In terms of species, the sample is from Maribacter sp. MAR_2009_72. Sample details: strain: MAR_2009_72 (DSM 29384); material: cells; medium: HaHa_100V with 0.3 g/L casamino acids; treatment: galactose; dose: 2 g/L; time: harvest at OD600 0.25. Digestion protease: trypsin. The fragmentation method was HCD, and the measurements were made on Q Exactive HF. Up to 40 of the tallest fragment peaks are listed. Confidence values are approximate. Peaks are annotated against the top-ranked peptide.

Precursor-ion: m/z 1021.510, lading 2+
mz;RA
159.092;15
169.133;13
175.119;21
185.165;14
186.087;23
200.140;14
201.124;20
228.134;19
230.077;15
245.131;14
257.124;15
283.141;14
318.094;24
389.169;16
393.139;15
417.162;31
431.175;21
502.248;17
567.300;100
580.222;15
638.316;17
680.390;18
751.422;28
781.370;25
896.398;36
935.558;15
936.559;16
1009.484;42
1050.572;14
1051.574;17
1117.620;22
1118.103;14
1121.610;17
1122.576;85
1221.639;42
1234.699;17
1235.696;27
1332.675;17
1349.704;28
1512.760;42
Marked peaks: 638.316 y5, 781.370 y6, 896.398 y7, 1009.484 y8, 1122.576 y9, 1221.639 y10, 1349.704 y11, 1512.760 y12, 201.124 b2, 431.175 b4, 1332.675 y11-NH3, 318.094 internal SDD, 417.162 internal SDDV
Putative peptide: ISDDVYQVLLDE[Methyl]FQTDK
How sure: high, 90%
Other candidates: none
Modified residues: methylation on E12; Formula: C91H140N20O33; Monoisotopic mass: 2040.9892 Da; Explained intensity: 44%; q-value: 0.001; Protein: Translation initiation factor IF-2 (infB, A0A1H4MT72); Location: 42-58; Neutral mass: 2041.005 Da; Order taken from the database: I1-S2, F13-K17